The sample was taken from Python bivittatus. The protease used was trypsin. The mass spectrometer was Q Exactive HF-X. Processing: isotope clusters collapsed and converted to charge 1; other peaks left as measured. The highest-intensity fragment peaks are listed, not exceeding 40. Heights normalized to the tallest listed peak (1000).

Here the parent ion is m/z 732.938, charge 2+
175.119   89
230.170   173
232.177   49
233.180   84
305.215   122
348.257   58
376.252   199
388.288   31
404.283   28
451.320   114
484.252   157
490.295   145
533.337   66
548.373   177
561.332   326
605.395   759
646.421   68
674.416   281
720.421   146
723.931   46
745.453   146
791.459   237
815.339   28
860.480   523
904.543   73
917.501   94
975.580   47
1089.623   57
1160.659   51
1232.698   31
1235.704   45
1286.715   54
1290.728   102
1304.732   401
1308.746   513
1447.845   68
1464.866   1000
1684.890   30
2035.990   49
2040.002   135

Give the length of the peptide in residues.
Its length is 9 residues.

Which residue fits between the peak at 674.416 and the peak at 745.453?
The residue matching the gap of 71.037 is alanine (A), residue mass 71.037.

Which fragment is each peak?
- 305.215: tag ion
- 348.257: a1
- 376.252: b1
- 451.320: y1
- 490.295: b2
- 533.337: a3
- 548.373: y2
- 561.332: b3
- 605.395: y3
- 646.421: a4
- 674.416: b4
- 720.421: y4
- 723.931: prec-H2O^2
- 745.453: b5
- 791.459: y5
- 860.480: b6
- 904.543: y6
- 917.501: b7
- 975.580: y7
- 1089.623: y8
- 1464.866: prec

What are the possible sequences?
(tmtpro)-ANAIADGPK(tmtpro)
How sure: firm, 99%

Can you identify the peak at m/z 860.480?
The annotation at m/z 860.480 is b6, which stands for the first 6 residues (ANAIAD), charge 1+.

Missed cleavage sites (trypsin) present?
No site was missed.